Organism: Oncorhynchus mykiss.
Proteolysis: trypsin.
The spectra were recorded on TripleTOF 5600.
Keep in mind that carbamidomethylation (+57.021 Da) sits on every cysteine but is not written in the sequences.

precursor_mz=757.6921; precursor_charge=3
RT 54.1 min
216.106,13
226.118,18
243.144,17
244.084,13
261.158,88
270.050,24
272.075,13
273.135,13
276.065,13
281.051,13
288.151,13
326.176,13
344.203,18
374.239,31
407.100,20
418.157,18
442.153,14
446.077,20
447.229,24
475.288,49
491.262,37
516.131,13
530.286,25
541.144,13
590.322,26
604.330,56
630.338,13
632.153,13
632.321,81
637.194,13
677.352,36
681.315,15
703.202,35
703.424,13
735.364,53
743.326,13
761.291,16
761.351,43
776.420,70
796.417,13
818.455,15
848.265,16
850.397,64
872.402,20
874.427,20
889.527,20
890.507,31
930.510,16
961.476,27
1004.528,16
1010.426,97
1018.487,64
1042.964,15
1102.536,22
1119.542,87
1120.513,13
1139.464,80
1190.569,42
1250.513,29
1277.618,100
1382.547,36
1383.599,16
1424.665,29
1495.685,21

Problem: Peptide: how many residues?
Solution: 20 residues.

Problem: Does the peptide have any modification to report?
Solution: No modifications to list.

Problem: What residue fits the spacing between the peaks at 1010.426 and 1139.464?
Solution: That is a gap of 129.038, so it matches glutamate (E) (residue mass 129.043).

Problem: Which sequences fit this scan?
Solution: SVTNKFVIDQECDMETIGGK
Est. probability: 99%

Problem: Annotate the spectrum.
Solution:
243.144 → y3-18
261.158 → y3
288.151 → b3
374.239 → y4
407.100 → internal CDM
475.288 → y5
491.262 → internal TNKF
530.286 → b5
604.330 → y6
677.352 → b6
735.364 → y7
776.420 → b7
850.397 → y8
889.527 → b8
1004.528 → b9
1010.426 → y9
1042.964 → y18(2+)
1139.464 → y10
1250.513 → y11-17
1382.547 → y12

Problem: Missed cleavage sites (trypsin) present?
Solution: Cleavage did not occur after K5; the total is 1.

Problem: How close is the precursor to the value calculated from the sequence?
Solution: The theoretical value, m/z 757.6926, yields a relative error of -0.6 ppm.

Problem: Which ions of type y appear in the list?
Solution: y3, y4, y5, y6, y7, y8, y9, y10, y12 and y18.